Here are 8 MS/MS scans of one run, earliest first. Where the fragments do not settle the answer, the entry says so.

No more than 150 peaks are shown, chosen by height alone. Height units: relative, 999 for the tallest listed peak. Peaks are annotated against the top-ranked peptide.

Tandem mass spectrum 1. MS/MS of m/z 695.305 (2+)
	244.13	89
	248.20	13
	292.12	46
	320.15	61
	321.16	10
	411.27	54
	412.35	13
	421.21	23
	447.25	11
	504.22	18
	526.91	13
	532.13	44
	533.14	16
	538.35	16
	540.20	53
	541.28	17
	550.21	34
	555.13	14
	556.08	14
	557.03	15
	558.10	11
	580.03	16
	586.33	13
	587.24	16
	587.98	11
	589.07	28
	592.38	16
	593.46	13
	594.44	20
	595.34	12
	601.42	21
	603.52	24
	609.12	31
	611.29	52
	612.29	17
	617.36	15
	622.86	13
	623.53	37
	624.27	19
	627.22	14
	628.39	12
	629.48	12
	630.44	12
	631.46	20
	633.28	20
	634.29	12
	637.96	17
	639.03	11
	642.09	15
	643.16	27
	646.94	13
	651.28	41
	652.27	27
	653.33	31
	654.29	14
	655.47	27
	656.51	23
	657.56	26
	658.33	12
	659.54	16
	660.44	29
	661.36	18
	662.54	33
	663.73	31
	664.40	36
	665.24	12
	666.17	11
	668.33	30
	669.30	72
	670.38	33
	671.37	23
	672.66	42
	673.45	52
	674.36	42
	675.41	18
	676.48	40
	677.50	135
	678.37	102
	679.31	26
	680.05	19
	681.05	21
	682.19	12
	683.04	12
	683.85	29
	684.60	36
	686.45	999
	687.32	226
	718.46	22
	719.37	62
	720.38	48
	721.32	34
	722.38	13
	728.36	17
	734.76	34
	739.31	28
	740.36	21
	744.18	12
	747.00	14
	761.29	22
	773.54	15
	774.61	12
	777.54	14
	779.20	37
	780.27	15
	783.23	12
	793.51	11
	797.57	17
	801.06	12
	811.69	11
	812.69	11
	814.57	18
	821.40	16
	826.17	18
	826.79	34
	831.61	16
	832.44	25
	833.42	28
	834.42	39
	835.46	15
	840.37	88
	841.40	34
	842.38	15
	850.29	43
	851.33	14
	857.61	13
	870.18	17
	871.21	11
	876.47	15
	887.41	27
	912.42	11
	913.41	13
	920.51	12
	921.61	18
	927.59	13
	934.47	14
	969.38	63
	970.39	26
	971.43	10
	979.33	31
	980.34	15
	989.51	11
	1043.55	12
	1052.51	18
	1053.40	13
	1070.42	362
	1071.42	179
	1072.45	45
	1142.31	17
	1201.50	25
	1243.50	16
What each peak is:
a2 292.12
b2 320.15
y3 411.27
y3 isotope 412.35
b3 421.21
b4-H2O 532.13
b4-H2O isotope 533.14
y4 540.20
y4 isotope 541.28
b4 550.21
y5 611.29
y5 isotope 612.29
b5-H2O 633.28
b5 651.28
p-H2O++ 686.45
y6 739.31
b6-H2O 761.29
b6 779.20
b6 isotope 780.27
y7 840.37
y7 isotope 841.40
b7 850.29
b7 isotope 851.33
y8 969.38
y8 isotope 970.39
b8 979.33
b8 isotope 980.34
y9 1070.42
y9 isotope 1071.42
y10 1201.50
Peptide: [+57.0215]-MMTETQAEYTK (favoured); or M[+57.0215]MTETQAEYTK (outside chance)
The doubt is over which residue is modified.

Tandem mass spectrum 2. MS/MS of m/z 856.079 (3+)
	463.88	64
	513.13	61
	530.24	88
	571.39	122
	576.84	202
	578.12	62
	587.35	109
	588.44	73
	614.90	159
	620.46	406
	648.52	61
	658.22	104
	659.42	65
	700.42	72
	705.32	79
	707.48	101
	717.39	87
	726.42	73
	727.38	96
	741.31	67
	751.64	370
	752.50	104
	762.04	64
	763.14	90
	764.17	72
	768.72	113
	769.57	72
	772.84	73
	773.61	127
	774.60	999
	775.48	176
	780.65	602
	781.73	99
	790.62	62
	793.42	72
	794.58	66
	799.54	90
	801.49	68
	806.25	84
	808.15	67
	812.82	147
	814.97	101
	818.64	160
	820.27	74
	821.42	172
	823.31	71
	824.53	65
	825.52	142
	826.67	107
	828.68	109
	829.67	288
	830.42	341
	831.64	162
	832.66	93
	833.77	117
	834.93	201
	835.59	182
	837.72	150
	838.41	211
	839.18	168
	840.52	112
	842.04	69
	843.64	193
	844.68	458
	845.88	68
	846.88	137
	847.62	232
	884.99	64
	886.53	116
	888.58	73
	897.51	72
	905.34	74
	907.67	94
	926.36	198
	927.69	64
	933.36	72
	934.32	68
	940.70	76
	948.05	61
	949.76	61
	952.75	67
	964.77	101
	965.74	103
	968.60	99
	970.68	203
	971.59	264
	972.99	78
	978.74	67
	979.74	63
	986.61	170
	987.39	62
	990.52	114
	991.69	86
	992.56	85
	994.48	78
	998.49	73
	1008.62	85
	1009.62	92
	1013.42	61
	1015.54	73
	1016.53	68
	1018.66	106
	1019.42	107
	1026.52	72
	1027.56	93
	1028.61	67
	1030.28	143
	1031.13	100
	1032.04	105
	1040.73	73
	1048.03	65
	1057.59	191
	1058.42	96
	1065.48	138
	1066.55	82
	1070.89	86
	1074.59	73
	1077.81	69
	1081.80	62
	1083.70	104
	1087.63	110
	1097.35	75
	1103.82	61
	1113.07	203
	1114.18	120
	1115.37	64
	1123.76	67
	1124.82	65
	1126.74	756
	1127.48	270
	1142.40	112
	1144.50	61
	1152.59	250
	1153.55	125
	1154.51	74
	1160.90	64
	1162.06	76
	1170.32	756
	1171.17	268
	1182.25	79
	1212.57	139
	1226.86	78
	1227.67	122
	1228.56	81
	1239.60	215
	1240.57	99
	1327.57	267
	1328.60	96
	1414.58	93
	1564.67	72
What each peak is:
b5 530.24
y5 or b6 587.35
b11++ 614.90
y11++ 620.46
y6 700.42
y13++ 726.42
y14++ 790.62
y8 926.36
y17++ or b18++ 990.52
b20++ 1083.70
y20++ 1113.07
y10 1152.59
y10 isotope 1153.55
y11 1239.60
y11 isotope 1240.57
b12 1327.57
b12 isotope 1328.60
b13 1414.58
Peptide: NVQGMGPC[+57.0215]E[+14.0157]QLVSPEPEISVEPR (outside chance)

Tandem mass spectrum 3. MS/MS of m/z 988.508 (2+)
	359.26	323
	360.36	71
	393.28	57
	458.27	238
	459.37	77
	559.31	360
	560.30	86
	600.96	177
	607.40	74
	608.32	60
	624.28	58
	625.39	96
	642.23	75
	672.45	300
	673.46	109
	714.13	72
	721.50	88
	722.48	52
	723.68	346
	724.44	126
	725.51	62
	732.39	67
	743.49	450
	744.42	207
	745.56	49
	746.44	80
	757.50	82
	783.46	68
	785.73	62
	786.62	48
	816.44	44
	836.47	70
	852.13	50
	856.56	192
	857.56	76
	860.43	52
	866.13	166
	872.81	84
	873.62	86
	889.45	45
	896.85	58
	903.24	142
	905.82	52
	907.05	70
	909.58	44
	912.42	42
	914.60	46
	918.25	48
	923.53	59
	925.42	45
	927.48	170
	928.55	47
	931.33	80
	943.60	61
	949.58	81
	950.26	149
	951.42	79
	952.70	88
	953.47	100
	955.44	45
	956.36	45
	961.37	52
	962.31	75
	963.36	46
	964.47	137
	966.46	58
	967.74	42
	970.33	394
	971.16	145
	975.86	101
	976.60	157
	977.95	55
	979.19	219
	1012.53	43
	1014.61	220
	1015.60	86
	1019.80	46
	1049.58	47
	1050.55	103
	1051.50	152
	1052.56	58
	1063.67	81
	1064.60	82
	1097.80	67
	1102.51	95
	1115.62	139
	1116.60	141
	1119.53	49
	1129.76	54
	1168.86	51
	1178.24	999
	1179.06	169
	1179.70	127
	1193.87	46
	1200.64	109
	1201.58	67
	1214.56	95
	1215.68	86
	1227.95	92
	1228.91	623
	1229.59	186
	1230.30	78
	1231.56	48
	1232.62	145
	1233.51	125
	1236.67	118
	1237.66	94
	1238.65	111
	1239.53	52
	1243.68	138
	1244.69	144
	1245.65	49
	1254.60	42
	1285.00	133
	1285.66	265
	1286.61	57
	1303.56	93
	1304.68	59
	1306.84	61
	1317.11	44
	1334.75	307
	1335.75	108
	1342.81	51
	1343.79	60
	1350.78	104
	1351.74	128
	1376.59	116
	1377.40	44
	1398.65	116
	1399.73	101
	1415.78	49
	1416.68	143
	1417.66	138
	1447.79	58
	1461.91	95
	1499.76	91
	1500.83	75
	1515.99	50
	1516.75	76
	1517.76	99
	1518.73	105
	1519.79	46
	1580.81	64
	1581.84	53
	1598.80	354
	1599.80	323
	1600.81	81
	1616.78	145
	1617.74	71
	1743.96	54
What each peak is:
y3 359.26
y3 isotope 360.36
y4 458.27
y4 isotope 459.37
y5 559.31
y5 isotope 560.30
y6 672.45
y6 isotope 673.46
b7 732.39
y7 743.49
y7 isotope 744.42
y8 856.56
y8 isotope 857.56
b8 860.43
y9-H2O 909.58
y9 927.48
y9 isotope 928.55
b9 961.37
p-H2O++ 979.19
y10 1014.61
y10 isotope 1015.60
b11-NH3 1102.51
y11 1115.62
b11 1119.53
b12-H2O 1214.56
b12-H2O isotope 1215.68
b12 1232.62
b12 isotope 1233.51
y12 1243.68
b13-H2O 1285.66
b13 1303.56
b13 isotope 1304.68
y13 1342.81
b14-H2O 1398.65
b14 1416.68
b14 isotope 1417.66
b15-H2O 1499.76
b15 1517.76
b15 isotope 1518.73
b16-H2O 1598.80
b16-H2O isotope 1599.80
b16 1616.78
b16 isotope 1617.74
Peptide: SSVDDEVQTSAIALTVPSR with an M+1 precursor (secure)
Calculated mass: 1973.9906 Da
Bond coverage: 11 of 18

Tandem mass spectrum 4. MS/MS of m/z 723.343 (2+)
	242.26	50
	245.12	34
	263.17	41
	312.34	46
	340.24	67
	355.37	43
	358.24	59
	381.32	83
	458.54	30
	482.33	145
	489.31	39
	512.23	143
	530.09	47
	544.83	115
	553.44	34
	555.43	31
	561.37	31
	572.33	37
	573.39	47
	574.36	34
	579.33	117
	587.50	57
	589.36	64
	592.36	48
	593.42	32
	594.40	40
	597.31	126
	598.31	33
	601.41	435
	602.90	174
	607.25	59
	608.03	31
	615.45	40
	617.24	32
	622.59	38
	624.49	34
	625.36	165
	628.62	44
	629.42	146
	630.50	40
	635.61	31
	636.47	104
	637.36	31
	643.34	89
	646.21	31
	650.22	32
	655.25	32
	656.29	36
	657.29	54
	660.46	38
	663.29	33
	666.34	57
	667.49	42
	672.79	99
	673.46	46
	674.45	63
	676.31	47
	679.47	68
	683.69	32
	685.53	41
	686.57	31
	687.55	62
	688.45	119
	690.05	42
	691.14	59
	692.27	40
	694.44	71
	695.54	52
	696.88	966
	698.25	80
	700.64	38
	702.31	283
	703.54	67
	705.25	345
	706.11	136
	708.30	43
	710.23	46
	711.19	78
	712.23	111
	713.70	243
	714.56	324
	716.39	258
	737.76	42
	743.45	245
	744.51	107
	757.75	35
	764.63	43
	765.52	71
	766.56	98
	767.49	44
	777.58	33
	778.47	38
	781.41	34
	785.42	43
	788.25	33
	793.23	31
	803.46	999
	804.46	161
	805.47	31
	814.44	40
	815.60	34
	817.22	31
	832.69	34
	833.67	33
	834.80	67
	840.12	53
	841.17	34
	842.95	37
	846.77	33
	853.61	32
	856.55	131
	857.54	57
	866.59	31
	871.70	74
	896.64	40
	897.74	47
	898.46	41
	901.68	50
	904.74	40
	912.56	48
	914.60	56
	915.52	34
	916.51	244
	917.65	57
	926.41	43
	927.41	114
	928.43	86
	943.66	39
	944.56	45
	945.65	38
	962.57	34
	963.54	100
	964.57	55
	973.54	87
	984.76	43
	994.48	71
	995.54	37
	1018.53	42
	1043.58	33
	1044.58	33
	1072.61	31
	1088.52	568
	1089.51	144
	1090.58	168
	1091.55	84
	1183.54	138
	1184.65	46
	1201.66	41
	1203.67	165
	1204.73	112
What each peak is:
b2 245.12
b3-H2O 340.24
b3 358.24
y3 381.32
y4 482.33
b5-H2O 512.23
y10++ 544.83
y11++ 601.41
b6-H2O 625.36
y5 629.42
y5 isotope 630.50
b6 643.34
p-H2O++ 714.56
y6 716.39
y7-H2O 785.42
y7 803.46
y7 isotope 804.46
y8 916.51
y8 isotope 917.65
y9 973.54
y10 1088.52
y10 isotope 1089.51
y11 1201.66
Peptide: EDIN[+0.9840]GISSFTFSK (secure)
Calculated mass: 1444.6722 Da
Bond coverage: 9 of 12

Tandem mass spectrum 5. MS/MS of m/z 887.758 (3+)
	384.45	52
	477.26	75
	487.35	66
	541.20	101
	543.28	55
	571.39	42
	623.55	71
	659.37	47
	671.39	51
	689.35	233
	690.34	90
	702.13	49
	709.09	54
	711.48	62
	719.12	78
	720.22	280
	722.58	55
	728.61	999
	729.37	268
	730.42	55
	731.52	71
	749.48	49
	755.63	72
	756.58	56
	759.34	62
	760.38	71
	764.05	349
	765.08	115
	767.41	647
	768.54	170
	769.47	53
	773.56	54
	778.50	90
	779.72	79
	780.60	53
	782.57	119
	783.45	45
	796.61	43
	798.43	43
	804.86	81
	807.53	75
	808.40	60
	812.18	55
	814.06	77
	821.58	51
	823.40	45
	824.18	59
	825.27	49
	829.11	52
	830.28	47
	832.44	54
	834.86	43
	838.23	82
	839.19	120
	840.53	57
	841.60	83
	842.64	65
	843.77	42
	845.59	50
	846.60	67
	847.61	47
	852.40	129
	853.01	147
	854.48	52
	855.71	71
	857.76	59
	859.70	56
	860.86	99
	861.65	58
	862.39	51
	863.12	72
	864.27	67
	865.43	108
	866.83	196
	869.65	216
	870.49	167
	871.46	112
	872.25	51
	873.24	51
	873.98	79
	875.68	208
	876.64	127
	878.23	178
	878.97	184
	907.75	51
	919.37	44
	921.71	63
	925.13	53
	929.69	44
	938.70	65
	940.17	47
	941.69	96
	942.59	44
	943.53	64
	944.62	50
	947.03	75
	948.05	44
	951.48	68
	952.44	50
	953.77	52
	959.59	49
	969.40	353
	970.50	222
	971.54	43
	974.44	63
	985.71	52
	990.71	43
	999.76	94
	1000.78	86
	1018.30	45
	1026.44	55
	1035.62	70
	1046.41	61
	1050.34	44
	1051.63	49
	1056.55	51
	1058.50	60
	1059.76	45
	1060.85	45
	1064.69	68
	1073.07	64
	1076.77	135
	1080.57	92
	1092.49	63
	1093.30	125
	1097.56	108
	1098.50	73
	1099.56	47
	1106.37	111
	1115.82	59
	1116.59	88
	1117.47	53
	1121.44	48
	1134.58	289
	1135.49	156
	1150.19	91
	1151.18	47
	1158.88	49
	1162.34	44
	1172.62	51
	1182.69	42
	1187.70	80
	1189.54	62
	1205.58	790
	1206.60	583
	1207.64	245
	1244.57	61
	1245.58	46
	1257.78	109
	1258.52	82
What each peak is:
b4 477.26
y5 541.20
y13++ 728.61
y14++ 764.05
y7 767.41
y7 isotope 768.54
b6 778.50
b13++ 782.57
y8-NH3 865.43
y16++ 878.23
y9 969.40
y9 isotope 970.50
y18++ 999.76
y10-NH3 1080.57
y10 1097.56
y10 isotope 1098.50
b9-H2O 1116.59
b9 1134.58
b9 isotope 1135.49
y20++ 1150.19
b10 1205.58
y11 1244.57
y11 isotope 1245.58
b22++ 1257.78
Peptide: FTLDWDKEVAPNFQSDPESAVHK with an M+1 precursor (secure)
Calculated mass: 2659.2554 Da
Bond coverage: 13 of 22

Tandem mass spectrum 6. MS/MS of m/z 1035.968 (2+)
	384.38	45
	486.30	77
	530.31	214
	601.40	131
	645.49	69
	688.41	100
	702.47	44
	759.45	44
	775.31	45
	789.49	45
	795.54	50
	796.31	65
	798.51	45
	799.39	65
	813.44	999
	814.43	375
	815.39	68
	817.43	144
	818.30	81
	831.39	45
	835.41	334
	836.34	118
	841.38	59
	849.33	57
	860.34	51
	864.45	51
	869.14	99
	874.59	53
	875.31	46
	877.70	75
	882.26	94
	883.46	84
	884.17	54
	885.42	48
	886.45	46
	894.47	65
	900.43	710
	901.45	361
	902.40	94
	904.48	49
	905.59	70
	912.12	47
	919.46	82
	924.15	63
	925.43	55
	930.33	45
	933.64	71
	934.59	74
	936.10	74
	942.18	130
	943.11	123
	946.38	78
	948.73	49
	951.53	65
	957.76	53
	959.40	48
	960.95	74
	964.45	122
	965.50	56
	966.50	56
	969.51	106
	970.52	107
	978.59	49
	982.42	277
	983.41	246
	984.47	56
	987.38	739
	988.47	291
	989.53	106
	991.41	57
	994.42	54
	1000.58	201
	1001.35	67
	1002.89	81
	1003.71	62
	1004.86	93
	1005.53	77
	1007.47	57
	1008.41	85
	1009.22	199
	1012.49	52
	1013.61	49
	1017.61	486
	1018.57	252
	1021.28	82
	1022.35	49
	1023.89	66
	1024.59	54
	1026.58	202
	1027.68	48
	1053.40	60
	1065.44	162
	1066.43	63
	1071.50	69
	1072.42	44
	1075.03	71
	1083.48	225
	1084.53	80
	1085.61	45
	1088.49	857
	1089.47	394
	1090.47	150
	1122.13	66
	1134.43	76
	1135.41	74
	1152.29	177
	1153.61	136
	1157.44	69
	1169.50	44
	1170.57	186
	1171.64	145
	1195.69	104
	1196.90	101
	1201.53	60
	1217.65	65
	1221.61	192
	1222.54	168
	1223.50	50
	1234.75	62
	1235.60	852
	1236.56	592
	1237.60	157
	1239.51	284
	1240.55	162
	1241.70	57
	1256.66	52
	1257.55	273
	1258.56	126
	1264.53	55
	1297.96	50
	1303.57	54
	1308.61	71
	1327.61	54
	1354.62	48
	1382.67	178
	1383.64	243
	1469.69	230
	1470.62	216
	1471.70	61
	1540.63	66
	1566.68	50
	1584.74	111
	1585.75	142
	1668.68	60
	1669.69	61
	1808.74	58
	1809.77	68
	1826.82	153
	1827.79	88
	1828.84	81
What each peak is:
b5 486.30
y5 530.31
b6 601.40
b7 688.41
y8 813.44
y8 isotope 814.43
b8-H2O 817.43
b8-H2O isotope 818.30
b8 835.41
b8 isotope 836.34
y9 900.43
y9 isotope 901.45
b9-H2O 964.45
b9-H2O isotope 965.50
y10-H2O 969.51
b9 982.42
y10 987.38
y10 isotope 988.47
p-H2O++ 1026.58
b10-H2O 1065.44
b10-H2O isotope 1066.43
y11-NH3 1071.50
y11-NH3 isotope 1072.42
b10 1083.48
b10 isotope 1084.53
y11 1088.49
y11 isotope 1089.47
b11 1170.57
b11 isotope 1171.64
y12-H2O 1217.65
y12 1235.60
y12 isotope 1236.56
b12-H2O 1239.51
b12-H2O isotope 1240.55
b12 1257.55
b12 isotope 1258.56
b13 1354.62
y13 1382.67
y14 1469.69
y14 isotope 1470.62
b15 1540.63
y15-H2O 1566.68
y15 1584.74
b16 1668.68
b16 isotope 1669.69
b18-H2O 1808.74
b18 1826.82
b18 isotope 1827.79
Peptide: ADEGLDSFFTSSPADQGTPK with an M+1 precursor (secure)
Calculated mass: 2068.9225 Da
Bond coverage: 12 of 19
Taxon: Magallana gigas

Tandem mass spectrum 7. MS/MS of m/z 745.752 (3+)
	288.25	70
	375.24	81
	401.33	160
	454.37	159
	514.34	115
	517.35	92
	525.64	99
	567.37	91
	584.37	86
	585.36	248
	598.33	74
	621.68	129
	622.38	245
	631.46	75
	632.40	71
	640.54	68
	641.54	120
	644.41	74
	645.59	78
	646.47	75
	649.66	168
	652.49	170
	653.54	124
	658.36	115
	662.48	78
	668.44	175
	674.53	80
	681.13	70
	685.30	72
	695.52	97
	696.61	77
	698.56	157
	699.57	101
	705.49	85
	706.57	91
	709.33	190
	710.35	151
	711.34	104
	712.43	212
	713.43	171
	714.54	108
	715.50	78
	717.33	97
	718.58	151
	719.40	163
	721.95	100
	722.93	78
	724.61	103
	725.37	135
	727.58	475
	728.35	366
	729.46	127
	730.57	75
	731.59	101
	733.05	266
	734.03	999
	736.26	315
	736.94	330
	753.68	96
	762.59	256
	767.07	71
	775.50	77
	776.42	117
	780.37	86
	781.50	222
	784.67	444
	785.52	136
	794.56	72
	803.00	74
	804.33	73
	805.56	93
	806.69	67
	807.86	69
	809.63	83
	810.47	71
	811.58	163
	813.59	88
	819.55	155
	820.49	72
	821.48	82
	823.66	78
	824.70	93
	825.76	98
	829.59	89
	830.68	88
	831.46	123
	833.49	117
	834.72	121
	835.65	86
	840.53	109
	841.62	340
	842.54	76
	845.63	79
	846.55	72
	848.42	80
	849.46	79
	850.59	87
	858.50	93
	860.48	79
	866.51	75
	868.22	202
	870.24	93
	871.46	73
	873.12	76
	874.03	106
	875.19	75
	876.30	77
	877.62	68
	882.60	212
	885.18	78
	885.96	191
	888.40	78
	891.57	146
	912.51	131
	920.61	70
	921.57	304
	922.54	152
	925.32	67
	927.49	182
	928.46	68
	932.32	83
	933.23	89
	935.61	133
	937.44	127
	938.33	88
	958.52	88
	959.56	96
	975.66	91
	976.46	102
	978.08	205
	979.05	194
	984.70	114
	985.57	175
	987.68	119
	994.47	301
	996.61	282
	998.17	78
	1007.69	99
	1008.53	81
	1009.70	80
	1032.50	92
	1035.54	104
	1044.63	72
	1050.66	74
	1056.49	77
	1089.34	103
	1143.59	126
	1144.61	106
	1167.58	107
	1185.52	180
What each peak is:
y4 454.37
y5 567.37
b5 598.33
b12++ 662.48
y6 668.44
b6 712.43
b13++ 727.58
y14++ 762.59
y7 781.50
b14++ 784.67
y15++ 819.55
b16++ 891.57
y8 912.51
y17++ 933.23
b8 937.44
b8 isotope 938.33
b18++ or y9-NH3 996.61
b9 1050.66
y11 1185.52
Peptide: KELNLNPQIN[+0.9840]GTMLTIPIPK (probable)
Calculated mass: 2234.2344 Da
Bond coverage: 10 of 19

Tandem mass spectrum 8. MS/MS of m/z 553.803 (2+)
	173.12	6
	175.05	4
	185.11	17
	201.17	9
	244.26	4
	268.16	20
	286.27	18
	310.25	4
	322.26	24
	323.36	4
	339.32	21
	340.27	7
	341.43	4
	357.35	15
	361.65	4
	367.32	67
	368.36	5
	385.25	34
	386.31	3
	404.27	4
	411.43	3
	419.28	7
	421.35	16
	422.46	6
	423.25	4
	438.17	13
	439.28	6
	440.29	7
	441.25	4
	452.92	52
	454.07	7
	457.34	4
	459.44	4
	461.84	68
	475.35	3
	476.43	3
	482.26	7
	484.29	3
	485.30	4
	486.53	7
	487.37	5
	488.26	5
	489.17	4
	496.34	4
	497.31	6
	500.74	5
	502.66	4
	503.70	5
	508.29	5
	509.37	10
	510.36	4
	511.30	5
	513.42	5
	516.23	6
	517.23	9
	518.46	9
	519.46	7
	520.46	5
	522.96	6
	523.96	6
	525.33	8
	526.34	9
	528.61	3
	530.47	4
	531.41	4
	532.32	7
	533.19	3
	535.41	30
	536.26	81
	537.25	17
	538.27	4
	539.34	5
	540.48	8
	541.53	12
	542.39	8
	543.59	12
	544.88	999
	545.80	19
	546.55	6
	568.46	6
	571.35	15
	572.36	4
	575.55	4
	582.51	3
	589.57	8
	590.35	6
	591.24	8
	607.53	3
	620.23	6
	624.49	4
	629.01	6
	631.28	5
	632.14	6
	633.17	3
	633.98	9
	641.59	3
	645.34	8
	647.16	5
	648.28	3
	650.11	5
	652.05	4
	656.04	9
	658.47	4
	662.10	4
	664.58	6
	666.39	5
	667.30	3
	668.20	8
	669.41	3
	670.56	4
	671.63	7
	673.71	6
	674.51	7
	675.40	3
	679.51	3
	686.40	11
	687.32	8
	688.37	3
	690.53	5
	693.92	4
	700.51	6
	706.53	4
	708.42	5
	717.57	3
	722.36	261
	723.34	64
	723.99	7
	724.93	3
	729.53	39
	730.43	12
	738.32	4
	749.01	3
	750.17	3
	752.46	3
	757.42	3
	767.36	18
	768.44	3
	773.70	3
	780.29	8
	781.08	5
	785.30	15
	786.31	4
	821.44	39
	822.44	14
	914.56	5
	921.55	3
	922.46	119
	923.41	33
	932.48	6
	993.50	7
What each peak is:
b3-H2O 268.16
y2 322.26
b4-H2O 367.32
b4-H2O isotope 368.36
b4 385.25
b4 isotope 386.31
y7-H2O++ 452.92
y7++ 461.84
y4 536.26
y4 isotope 537.25
p-H2O++ 544.88
y5 722.36
y5 isotope 723.34
y6 821.44
y6 isotope 822.44
y7 922.46
y7 isotope 923.41
Peptide: LATVWN[+0.9840]VFR (secure)
Calculated mass: 1105.5920 Da
Bond coverage: 5 of 8

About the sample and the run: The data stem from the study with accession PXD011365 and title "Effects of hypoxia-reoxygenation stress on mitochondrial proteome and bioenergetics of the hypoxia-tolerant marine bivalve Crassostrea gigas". The sample material stems from Magallana gigas. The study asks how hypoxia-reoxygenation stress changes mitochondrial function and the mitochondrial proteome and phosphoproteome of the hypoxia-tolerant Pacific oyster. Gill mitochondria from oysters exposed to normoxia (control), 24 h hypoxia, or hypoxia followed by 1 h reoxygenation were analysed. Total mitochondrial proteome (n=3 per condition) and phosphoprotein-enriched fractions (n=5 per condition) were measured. Sample details: material: gill mitochondria; extract: phosphoprotein-enriched mitochondrial proteins. The sample was digested using trypsin. Which fragmentation method? CID. MS2 resolution: low (0.5 m/z tolerance).